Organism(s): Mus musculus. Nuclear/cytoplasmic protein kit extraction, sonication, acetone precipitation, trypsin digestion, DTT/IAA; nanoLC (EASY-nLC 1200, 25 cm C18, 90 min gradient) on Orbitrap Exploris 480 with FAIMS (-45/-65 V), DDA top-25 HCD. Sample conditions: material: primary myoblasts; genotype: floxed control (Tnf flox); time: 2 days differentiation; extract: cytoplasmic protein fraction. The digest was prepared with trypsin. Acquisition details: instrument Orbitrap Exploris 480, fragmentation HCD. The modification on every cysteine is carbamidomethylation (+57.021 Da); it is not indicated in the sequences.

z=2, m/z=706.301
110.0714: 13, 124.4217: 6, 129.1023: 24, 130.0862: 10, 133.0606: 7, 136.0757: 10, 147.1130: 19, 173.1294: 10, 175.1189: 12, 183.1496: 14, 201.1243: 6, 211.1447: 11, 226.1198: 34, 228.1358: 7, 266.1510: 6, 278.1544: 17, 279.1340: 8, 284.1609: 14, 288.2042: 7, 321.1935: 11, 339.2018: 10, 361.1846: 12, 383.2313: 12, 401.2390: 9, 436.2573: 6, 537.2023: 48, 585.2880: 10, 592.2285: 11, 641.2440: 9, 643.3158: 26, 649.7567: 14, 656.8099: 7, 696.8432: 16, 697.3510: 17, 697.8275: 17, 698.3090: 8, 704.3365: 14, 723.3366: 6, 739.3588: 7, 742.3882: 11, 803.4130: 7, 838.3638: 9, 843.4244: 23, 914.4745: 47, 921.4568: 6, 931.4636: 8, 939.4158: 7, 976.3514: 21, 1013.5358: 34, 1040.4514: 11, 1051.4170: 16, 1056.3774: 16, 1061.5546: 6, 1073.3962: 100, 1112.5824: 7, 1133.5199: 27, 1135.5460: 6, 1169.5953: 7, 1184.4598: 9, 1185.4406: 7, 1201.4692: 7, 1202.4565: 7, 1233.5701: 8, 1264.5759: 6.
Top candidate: LPQPPEGQCYSN and a sodium ion in place of a proton (+21.982 Da), position not fixed by the fragments
P(correct): 40%
Neutral mass: 1410.587 Da
Fragment annotation: 1073.3962 [y9]; 976.3514 [y8]; 1056.3774 [y9-NH3]; 183.1496 [a2]; 211.1447 [b2]; 321.1935 [b3-H2O]; 339.2018 [b3]; 136.0757 [imm Y]; 1201.4692 [y10]; 133.0606 [y1]; 436.2573 [b4]; 723.3366 [b7-H2O]